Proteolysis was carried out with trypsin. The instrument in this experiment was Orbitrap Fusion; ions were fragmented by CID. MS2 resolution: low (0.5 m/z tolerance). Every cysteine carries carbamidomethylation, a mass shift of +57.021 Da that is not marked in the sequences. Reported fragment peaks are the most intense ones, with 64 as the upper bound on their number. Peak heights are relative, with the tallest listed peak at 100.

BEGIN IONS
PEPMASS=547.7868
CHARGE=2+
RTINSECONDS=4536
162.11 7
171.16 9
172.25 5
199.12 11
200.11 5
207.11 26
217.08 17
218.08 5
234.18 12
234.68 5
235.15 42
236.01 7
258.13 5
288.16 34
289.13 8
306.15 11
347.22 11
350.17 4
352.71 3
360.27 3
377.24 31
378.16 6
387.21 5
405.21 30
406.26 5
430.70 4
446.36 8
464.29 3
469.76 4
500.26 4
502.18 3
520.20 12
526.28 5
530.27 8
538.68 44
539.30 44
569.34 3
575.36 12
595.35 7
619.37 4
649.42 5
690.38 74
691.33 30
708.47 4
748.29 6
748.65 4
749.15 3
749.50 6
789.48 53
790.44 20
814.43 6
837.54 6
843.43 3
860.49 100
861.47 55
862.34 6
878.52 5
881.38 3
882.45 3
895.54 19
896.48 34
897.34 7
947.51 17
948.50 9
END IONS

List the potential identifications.
FSAVDEVLSK - firm

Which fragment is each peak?
207.11 (a2), 217.08 (b2-18), 234.18 (y2), 235.15 (b2), 288.16 (b3-18 or y5^2+), 306.15 (b3), 347.22 (y3), 377.24 (a4), 387.21 (b4-18), 405.21 (b4), 406.26 (b4 iso1), 446.36 (y4), 502.18 (b5-18), 520.20 (b5), 538.68 (precursor-18^2+), 575.36 (y5), 649.42 (b6), 690.38 (y6), 691.33 (y6 iso1), 748.29 (b7), 789.48 (y7), 790.44 (y7 iso1), 860.49 (y8), 947.51 (y9), 948.50 (b9)

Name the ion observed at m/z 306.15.
The ion b3 accounts for m/z 306.15: the first 3 residues (FSA), charge 1+.

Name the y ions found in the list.
y2, y3, y4, y5, y6, y7, y8 and y9.